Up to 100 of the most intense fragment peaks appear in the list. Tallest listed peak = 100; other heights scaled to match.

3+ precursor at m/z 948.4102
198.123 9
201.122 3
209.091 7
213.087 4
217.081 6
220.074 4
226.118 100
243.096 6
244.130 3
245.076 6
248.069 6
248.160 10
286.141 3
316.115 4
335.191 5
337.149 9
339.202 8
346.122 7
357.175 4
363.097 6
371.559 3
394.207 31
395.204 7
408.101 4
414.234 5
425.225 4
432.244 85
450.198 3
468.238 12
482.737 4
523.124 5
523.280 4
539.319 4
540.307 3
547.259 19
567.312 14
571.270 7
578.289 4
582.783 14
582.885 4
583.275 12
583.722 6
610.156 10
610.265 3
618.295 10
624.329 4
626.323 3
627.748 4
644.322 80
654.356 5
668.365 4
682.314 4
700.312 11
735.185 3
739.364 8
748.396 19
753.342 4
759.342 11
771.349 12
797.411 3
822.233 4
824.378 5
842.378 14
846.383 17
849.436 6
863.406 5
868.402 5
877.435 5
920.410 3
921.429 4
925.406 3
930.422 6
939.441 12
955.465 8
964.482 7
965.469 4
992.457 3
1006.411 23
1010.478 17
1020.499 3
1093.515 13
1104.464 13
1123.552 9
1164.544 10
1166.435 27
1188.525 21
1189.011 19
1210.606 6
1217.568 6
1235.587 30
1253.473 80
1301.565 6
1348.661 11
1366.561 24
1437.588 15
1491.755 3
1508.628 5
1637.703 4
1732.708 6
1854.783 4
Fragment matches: 248.160 (y2+), 335.191 (y3+), 432.244 (y4+), 644.322 (y6+), 759.342 (y7+), 846.383 (y8+), 1006.411 (y9+), 1166.435 (y10+), 583.722 (y10++), 1253.473 (y11+), 1366.561 (y12+), 1437.588 (y13+), 1508.628 (y14+), 1104.464 (y21++), 1188.525 (y23++), 243.096 (b2+), 414.234 (y4-H2O+), 626.323 (y6-H2O+), 450.198 (b4-H2O+), 547.259 (b5-H2O+), 618.295 (b6-H2O+), 198.123 (internal-PQ-CO), 201.122 (internal-IS), 213.087 (internal-DP), 217.081 (internal-TD), 220.074 (internal-SC(cam)-CO), 226.118 (internal-PQ), 245.076 (internal-DE), 248.069 (internal-SC(cam)), 286.141 (internal-PST), 316.115 (internal-DEA), 346.122 (internal-TDE), 363.097 (internal-C(cam)SD), 394.207 (internal-PQPA), 408.101 (internal-SC(cam)C(cam)), 523.124 (internal-C(cam)C(cam)SD), 571.270 (internal-PSGLTD), 578.289 (internal-PQPAPS)
Suggested sequence: (ac)-AEPQPAPSGLTDEAAISC(cam)C(cam)SDPDPSTK
Confidence: firm, 99%
Modified residues: acetylation on the N-terminus, carbamidomethylation on C18 and carbamidomethylation on C19
Elemental formula: C116H183N31O48S2
Mass error: -6.5 ppm
Matched intensity: 60%
Bond coverage: 15 of 26
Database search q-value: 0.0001

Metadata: Sample species: Cricetulus griseus. Recorded for this sample: strain: CHO-K1 (monoclonal antibody producing); material: cells; medium: SFM-II; treatment: temperature shift to 31 °C. The peptides come from proteins digested with trypsin. Instrument: Orbitrap Eclipse; fragmentation: HCD.